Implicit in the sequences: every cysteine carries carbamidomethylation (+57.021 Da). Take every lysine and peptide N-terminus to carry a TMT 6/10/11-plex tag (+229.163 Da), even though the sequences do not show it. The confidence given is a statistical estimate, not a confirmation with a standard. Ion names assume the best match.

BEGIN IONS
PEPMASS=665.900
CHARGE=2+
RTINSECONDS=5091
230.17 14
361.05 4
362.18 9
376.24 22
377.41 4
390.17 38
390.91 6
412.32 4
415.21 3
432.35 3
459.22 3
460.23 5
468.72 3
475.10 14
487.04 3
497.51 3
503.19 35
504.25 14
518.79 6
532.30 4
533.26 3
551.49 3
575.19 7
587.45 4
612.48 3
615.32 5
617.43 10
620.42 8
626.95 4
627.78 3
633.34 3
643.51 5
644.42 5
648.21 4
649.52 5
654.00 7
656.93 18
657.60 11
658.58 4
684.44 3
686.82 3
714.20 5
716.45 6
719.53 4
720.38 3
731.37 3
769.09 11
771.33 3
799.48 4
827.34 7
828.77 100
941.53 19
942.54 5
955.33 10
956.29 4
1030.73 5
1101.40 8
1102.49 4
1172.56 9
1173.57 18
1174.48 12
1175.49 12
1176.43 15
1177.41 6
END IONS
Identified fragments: 376.24 [y1] | 504.25 [y2] | 617.43 [y3] | 731.37 [y4] | 941.53 [y6] | 390.17 [b1] | 503.19 [b2] | 827.34 [b5] | 955.33 [b6] | 362.18 [a1] | 475.10 [a2] | 656.93 [p-18^2] | 657.60 [p-17^2] | 377.41 [y1 13C] | 942.54 [y6 13C] | 956.29 [b6 13C]
First choice: CLPNLQK, probability 0.99
PTMs: only the fixed ones
Molecular formula: C53[13C]8H105N13[15N]2O15S
Calculated mass: 1329.7844 Da
Explained intensity: 38%
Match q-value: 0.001

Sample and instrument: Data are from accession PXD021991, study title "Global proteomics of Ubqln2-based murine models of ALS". Species listed for the study: Homo sapiens and Mus musculus. Conditions of this sample: material: hippocampus; tmt channels: Ubqln2 knockout and wild type littermates mixed; method: TMT10-plex SPS-MS3, Orbitrap Fusion; fraction: 4. Digestion: trypsin. Ions fragmented via CID. Fragment tolerance: 0.5 m/z.